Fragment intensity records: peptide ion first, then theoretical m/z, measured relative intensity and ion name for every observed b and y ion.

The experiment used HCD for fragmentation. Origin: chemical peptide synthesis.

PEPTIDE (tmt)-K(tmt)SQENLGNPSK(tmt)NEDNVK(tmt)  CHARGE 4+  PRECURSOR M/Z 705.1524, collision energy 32
466.284	1	b4²⁺
523.306	2	b5²⁺
579.848	2	b6²⁺
589.387	2	y3
665.380	3	b8²⁺
705.398	100	b13³⁺
743.741	3	b14³⁺
744.394	1	y16³⁺
744.925	3	y9²⁺
830.457	2	y11²⁺

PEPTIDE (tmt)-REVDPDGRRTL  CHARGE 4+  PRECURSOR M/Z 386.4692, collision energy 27
258.161	2	b2²⁺
301.690	100	y5²⁺
365.208	81	b4²⁺
407.730	32	y7²⁺
413.735	2	b5²⁺
465.244	1	y8²⁺
471.248	70	b6²⁺

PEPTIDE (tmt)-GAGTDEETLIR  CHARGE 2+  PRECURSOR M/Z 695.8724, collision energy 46
175.119	100	y1
287.192	19	b1
288.203	19	y2
358.229	11	b2
401.287	8	y3
415.250	10	b3
502.335	16	y4
516.298	10	b4
631.325	62	b5
760.367	35	b6
875.447	1	y7
889.410	24	b7
990.458	6	b8
1033.516	2	y9
1104.553	2	y10

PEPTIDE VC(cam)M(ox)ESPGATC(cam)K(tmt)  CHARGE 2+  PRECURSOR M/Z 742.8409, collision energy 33
260.106	12	b2
376.276	7	y1
407.142	7	b3
431.736	12	y6²⁺
475.252	5	y7²⁺
536.184	6	b4
536.306	9	y2
623.216	7	b5
637.354	19	y3
693.307	3	y10²⁺
708.391	5	y4
765.413	7	y5
862.465	100	y6
949.497	20	y7
1078.540	7	y8
1225.575	4	y9

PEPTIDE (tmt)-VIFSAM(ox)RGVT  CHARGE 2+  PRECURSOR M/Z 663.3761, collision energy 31
120.066	3	y1
329.239	100	b1
432.257	6	y4
442.323	45	b2
525.802	45	b7²⁺
554.313	9	b8²⁺
589.391	19	b3
603.847	59	b9²⁺
676.423	12	b4
737.361	10	y7
747.460	26	b5
884.429	21	y8
894.496	7	b6
997.514	30	y9
1107.618	13	b8